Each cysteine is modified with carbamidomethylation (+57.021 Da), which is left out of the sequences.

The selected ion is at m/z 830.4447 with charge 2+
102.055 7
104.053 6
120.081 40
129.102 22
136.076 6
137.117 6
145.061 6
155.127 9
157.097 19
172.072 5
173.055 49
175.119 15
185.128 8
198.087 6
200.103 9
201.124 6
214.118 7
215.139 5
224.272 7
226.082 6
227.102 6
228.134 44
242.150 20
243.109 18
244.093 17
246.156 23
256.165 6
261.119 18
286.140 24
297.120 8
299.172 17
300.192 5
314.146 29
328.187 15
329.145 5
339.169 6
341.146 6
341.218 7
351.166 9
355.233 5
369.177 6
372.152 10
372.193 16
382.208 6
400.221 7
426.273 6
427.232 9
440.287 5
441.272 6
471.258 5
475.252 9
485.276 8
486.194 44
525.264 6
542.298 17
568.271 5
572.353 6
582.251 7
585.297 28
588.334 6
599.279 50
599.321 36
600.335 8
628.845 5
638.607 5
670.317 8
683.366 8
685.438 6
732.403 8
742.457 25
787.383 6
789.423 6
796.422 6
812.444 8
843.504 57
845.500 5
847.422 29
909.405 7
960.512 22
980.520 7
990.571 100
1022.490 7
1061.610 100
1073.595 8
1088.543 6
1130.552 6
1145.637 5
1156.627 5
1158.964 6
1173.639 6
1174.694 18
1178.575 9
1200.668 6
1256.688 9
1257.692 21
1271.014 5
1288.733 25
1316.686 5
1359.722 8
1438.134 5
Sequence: [Carbamyl]-EAQNLAFTGLNLVAR
Confidence: 99%
Also possible: none found
Modifications: carbamylation on the N-terminus
Theoretical neutral mass: 1658.8740 Da
Precursor mass error: +0.5 ppm
Matched intensity: 55%
Bonds covered: 12 of 14
Protein match: ATR-interacting protein (ATRIP, Q8WXE1)
Taxon: Homo sapiens
Precursor neutral mass: 1658.875 Da
Peak assignments: 102.055 [imm(E)] | 120.081 [imm(F)] | 145.061 [a1] | 173.055 [b1] | 175.119 [y1] | 185.128 [internal LA] | 200.103 [internal AQ] | 226.082 [b2-H2O] | 228.134 [internal NL] | 243.109 [internal QN] | 244.093 [b2] | 246.156 [y2] | 299.172 [internal NLA] | 314.146 [internal AQN] | 341.218 [internal LNL] | 372.152 [b3] | 427.232 [internal AQNL] | 440.287 [internal LNLV] | 486.194 [b4] | 572.353 [y5] | 582.251 [b5-NH3] | 599.279 [b5] | 670.317 [b6] | 685.438 [y6] | 742.457 [y7] | 843.504 [y8] | 990.571 [y9] | 1061.610 [y10] | 1088.543 [b10] | 1174.694 [y11] | 1288.733 [y12]

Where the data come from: Species sampled: Homo sapiens. Sample conditions: material: cells; strain: 143B.TK- and its rho0 derivative (mixed); method: SILAC labelling, Q Exactive; silac mix: rho0 cells versus parental 143B.TK- cells. Digest: trypsin. The experiment used HCD for fragmentation.